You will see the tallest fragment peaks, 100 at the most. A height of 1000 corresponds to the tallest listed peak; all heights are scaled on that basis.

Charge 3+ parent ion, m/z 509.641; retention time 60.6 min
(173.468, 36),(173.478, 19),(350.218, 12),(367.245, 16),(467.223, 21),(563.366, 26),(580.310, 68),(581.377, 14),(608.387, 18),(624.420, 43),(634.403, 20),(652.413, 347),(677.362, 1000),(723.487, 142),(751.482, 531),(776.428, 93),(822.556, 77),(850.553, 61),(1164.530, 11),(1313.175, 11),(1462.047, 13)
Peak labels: y3 +RYE = 467.223, y4 +L = 580.310, y5 +P = 677.362, y6 +V = 776.428, b5 = 581.377, b6 +A = 652.413, b7 +V = 751.482, b8 +V = 850.553, b5-H2O = 563.366, b6-H2O = 634.403, a6 = 624.420, a7 = 723.487, a8 = 822.556, internal RLP = 367.245
Sequence: IRLPTAVVPLRYE
Certainty: near certain, 98%
Modifications: none | Cleavages seen: 6 of 12 | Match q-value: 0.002 | From protein: Leucyl-cystinyl aminopeptidase (LNPEP, Q9UIQ6) | Position in protein: 166-178 | Organism: Homo sapiens | Observed mass: 1525.901 Da

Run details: Species of origin: Homo sapiens. The sample: material: B lymphoblastoid cells (EBV-transformed), HLA-DQ8 immunopurified peptides; extract: anti-HLA-DQ immunoaffinity, acid elution. The peptides went into the measurement without being digested by a protease. Instrument: Orbitrap Fusion.